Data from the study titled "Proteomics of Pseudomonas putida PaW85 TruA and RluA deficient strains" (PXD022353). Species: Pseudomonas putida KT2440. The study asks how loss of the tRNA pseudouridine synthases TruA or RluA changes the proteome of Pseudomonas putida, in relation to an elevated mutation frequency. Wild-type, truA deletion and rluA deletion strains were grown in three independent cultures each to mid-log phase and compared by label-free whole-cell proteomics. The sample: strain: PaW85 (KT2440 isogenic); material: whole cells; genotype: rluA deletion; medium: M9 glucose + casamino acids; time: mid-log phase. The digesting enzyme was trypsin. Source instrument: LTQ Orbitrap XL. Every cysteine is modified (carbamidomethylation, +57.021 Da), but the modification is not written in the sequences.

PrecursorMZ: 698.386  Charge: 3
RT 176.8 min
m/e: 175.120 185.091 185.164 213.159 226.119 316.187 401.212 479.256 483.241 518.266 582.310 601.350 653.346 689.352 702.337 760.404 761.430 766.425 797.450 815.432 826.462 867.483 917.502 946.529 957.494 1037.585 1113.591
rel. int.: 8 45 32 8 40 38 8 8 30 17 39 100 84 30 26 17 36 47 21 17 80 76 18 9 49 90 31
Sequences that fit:
#1 RSMILPQMVGLTIAVHNGR (99%)
Elemental formula: C90H157N29O24S2; Monoisotopic mass: 2092.1398 Da; Intensity explained: 70%; Backbone bonds with an ion: 11 of 18; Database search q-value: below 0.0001; Taxon: Pseudomonas putida; Measured neutral mass: 2092.136 Da; Order not shown by the fragments: R1-L5, P6-Q7, H16-G18
Matched peaks: {"175.120": "y1", "226.119": "internal-PQ", "479.256": "b8²⁺", "483.241": "y4", "582.310": "y5", "601.350": "b5", "653.346": "y6", "766.425": "y7", "797.450": "b15-NH3²⁺", "826.462": "b7", "867.483": "y8", "957.494": "b8", "1037.585": "y10", "1113.591": "b10"}